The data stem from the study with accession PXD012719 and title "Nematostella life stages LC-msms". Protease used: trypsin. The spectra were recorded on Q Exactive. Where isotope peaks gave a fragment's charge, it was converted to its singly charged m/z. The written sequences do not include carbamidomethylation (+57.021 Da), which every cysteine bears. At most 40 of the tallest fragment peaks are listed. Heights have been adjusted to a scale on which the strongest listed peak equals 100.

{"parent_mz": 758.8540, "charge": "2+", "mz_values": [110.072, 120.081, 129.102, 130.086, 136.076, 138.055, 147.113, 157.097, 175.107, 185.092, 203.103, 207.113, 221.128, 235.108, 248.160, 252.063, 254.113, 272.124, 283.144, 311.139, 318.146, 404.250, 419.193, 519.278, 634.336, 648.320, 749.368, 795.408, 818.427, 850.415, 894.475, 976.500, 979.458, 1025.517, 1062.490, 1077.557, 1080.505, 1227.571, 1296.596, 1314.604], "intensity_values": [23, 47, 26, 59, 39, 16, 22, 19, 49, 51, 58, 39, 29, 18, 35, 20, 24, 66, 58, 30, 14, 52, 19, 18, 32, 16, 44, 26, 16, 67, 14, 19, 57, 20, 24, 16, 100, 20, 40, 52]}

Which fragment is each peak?
120.081 imm. F, 129.102 y1-H2O, 130.086 y1-NH3, 147.113 y1, 157.097 int(GV), 175.107 a2, 185.092 b2-H2O, 203.103 b2, 207.113 int(SF-CO), 235.108 int(SF), 248.160 y2, 272.124 b3-H2O, 404.250 y4, 419.193 b4-H2O, 519.278 y5, 648.320 y6, 749.368 y7, 850.415 y8, 979.458 y9, 1062.490 y10-H2O, 1080.505 y10, 1227.571 y11, 1296.596 y12-H2O, 1314.604 y12

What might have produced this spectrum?
TTSFTETTEDGVTK [near certain]

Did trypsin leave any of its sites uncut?
Count: 0.